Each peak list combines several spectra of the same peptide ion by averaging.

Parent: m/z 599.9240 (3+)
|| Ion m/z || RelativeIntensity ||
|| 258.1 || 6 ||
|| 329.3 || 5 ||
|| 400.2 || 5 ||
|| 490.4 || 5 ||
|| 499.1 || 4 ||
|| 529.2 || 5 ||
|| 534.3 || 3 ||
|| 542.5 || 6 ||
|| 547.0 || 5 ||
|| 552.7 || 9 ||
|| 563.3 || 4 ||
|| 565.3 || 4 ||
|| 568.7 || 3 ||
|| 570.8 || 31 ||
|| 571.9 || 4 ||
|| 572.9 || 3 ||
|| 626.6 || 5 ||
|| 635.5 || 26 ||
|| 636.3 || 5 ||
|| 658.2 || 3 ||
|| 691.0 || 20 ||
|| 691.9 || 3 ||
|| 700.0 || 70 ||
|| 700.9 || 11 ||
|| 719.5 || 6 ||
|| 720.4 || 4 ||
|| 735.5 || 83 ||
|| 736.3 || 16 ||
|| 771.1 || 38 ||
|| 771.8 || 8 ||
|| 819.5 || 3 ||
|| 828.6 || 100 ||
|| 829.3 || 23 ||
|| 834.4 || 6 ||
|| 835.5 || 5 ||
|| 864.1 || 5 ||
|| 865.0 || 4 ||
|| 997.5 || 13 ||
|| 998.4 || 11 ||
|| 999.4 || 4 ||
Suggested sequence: AADAAEEGGDEFHWHR (confidence 99%)
Formula: C77H104N24O27
Bond coverage: 8 of 15
From protein: Chromosome partition protein MukF (mukF, P60293)
Residues: 139-154
Fragment assignments: 258.1: b3; 329.3: b4; 400.2: b5; 529.2: b6; 542.5: y8++; 552.7: y14+++; 570.8: y9++; 635.5: y4 or y10++; 658.2: b7; 691.0: y11-H2O++; 700.0: y11++; 735.5: y12++; 771.1: y13++; 828.6: y14++; 864.1: y15++

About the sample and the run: Sample species: Escherichia coli. The experiment used CID for fragmentation. Fragment tolerance: 0.5 m/z.